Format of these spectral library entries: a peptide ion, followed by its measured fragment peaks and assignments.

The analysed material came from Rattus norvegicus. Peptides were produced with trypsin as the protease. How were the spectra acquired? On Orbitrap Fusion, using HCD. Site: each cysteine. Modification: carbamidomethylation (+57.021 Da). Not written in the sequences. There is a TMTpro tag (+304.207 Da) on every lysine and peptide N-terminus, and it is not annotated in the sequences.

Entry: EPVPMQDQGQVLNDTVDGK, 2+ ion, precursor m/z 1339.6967
138.055[28]
169.133[21]
173.499[139]
179.170[21]
201.105[27] internal-PM-CO
204.087[25]
229.101[19] internal-PM
230.170[161]
233.180[68]
244.093[25] internal-QD
305.214[183] cleaved tag
355.125[20]
357.159[116] internal-PMQ
372.151[19] internal-QDQ
388.288[52]
396.187[22]
406.262[153] a1
420.241[57]
433.253[55]
434.257[999] b1
451.320[204] y1
472.186[178] internal-PMQD
507.274[40]
508.341[611] y2
522.357[23]
529.342[20]
531.309[207] b2
553.280[23] internal-PVPMQ
600.244[41] internal-PMQDQ
602.383[370] a3
612.367[25] b3-H2O
622.389[27]
623.368[227] y3
626.347[44]
629.376[34]
630.378[655] b3
654.342[50]
657.267[20] internal-PMQDQG
668.305[23] internal-PVPMQD
674.293[25]
718.423[20]
722.436[93] y4
737.449[19]
779.495[28]
785.325[78]
823.483[140] y5
830.473[33] a5
858.470[59] b5
867.364[21]
884.393[64]
909.461[26]
938.510[97] y6
964.421[21]
981.444[20]
986.534[24] b6
1008.597[30]
1052.553[118] y7
1080.512[31]
1101.557[30] b7
1165.637[144] y8
1264.707[42] y9
1331.193[24] precursor-NH3²⁺
1414.693[28] b10
1449.788[22] y11
Match probability: 0.99

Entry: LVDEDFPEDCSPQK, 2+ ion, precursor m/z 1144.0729
138.055[55]
173.498[530]
173.503[93]
175.119[54]
179.169[39]
204.585[39]
226.119[46] internal-PQ
230.170[279]
232.177[103]
233.180[175]
251.931[45]
305.214[536] cleaved tag
323.224[61]
342.130[104] internal-PED
360.104[46] internal-DED
372.224[43]
388.288[158]
390.303[332] a1
406.262[82]
418.298[846] b1
447.776[42]
451.320[753] y1
489.371[82] a2
505.331[50]
517.296[46]
517.366[357] b2
579.378[66] y2
589.192[42] internal-PEDCS
599.351[88]
618.415[56]
632.393[585] b3
641.395[49]
647.401[40]
648.461[81]
675.428[69]
676.431[999] y3
687.900[43]
694.461[43]
740.653[41]
761.435[143] b4
762.654[47]
763.463[262] y4
828.182[41]
876.463[947] b5
923.494[270] y5
972.013[100]
986.229[47]
995.535[183] a6
1023.531[396] b6
1035.454[46]
1038.520[116] y6
1054.582[43]
1106.484[50]
1135.054[46]
1246.604[53] y8-H2O
1249.627[54] b8
1251.546[51]
1264.616[323] y8
1294.356[42]
1346.646[41] b9-H2O
1364.651[113] b9
1411.683[169] y9
1789.902[52]
1854.840[39]
Match probability: 0.99